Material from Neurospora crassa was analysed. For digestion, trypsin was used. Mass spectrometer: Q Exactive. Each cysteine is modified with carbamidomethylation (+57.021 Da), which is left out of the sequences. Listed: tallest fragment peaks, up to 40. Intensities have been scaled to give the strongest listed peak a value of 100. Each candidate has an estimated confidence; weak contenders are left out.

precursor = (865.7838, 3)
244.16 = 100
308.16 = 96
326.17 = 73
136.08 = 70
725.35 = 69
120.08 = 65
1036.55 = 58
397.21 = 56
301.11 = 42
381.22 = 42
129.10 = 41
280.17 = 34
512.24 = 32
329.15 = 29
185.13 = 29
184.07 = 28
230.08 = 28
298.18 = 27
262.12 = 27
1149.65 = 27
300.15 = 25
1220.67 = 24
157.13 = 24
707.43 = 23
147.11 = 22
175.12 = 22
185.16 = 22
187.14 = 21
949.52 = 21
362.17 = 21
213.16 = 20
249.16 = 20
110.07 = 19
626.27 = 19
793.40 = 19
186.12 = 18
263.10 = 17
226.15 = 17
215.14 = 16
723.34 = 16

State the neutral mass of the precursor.
The m/z less the proton mass (1.00728), all multiplied by 3, is 2594.330 Da.

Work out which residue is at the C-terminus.
Lysine [K].

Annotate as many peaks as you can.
{"imm H": 110.07, "y_1-H2O": 129.10, "imm Y": 136.08, "y_1": 147.11, "int(IA-CO)": 157.13, "int(IA)": 185.13, "int(VL-CO)": 185.16, "int(TI-CO)": 187.14, "int(VL)": 213.16, "int(TI)": 215.14, "y_2-H2O": 226.15, "int(DN)": 230.08, "y_2": 244.16, "a_3": 298.18, "int(IAD)": 300.15, "int(ADN)": 301.11, "b_3-H2O": 308.16, "b_3": 326.17, "int(DNV)": 329.15, "y_3": 381.22, "b_4": 397.21, "b_5": 512.24, "b_6": 626.27, "b_7": 725.35, "y_9": 949.52, "y_10": 1036.55, "y_11": 1149.65, "y_12": 1220.67}

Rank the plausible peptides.
[Gln->pyro-Glu]-QTIADNVLVGSYMALSNQGGLVHPK
Estimated probability: 0.99

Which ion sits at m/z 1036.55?
That peak, m/z 1036.55, is y_10: the last 10 residues (SNQGGLVHPK), charge 1+.

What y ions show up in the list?
y1, y2, y3, y9, y10, y11 and y12.

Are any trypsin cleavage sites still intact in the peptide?
There are none.